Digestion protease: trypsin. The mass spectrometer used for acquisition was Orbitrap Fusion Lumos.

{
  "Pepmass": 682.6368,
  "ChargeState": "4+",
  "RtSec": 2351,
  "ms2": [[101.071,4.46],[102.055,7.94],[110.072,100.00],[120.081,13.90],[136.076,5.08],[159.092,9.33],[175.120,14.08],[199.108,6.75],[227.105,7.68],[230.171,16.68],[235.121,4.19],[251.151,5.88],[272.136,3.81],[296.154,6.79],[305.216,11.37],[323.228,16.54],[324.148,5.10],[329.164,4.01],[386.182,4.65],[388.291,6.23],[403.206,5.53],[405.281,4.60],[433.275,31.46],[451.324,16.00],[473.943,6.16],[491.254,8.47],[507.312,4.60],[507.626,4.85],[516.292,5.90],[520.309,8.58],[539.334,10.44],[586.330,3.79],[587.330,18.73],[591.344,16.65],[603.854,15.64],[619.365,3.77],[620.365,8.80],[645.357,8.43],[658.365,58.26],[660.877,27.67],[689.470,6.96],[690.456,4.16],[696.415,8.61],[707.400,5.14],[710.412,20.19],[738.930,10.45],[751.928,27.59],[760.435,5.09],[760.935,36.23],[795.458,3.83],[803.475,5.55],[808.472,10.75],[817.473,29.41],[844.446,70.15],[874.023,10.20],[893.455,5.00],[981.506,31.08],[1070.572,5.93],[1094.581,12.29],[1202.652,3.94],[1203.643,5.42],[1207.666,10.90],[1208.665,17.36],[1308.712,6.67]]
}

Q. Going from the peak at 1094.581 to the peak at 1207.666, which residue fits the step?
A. Subtraction gives 113.085, which matches the residue mass of leucine or isoleucine (L/I) (113.084).

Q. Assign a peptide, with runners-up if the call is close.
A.
#1 (tmtpro)-QPDK(tmtpro)ENVTLLHWAAINNR: 99%

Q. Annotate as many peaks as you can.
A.
101.071 → Imm-Q
102.055 → Imm-E
110.072 → Imm-H
159.092 → Imm-W
175.120 → y1
251.151 → int. LH
272.136 → y2-NH3
296.154 → int. HW-CO
305.216 → tag ion
324.148 → int. HW
329.164 → int. WAA
386.182 → y3-NH3
403.206 → y3
405.281 → a1
433.275 → b1
491.254 → y8²⁺
516.292 → y4
539.334 → b4²⁺
587.330 → y5
603.854 → b5²⁺
645.357 → b3
658.365 → y6
660.877 → b6²⁺
710.412 → b7²⁺
751.928 → b8-H2O²⁺
760.935 → b8²⁺
808.472 → b9-H2O²⁺
817.473 → b9²⁺
844.446 → y7
874.023 → b10²⁺
981.506 → y8
1094.581 → y9
1207.666 → y10
1308.712 → y11

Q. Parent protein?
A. Palmitoyltransferase ZDHHC17 (Zdhhc17, Q80TN5), residues 85 to 102.

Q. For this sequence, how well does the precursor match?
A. The calculated m/z equals 682.6351; accordingly, the error equals +2.5 ppm.

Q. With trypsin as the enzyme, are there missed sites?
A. 1, after K4.

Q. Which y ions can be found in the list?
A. y1, y3, y4, y5, y6, y7, y8, y9, y10 and y11.